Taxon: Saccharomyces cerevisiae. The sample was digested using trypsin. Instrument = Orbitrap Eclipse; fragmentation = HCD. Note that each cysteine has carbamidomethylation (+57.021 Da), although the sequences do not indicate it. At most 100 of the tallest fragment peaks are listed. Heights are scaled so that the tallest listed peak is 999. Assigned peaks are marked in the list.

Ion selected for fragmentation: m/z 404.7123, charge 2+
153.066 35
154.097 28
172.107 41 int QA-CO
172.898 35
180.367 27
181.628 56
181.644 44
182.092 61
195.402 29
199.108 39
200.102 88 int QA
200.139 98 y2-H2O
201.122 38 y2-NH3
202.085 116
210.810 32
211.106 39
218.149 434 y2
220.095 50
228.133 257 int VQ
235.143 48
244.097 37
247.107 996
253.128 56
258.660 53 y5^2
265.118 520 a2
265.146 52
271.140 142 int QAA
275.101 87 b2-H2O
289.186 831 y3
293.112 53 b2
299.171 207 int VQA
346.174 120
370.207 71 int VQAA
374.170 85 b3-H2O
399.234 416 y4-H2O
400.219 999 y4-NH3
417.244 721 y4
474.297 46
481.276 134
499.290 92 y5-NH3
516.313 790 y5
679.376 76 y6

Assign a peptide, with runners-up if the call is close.
EYVQAAK (confidence 99%)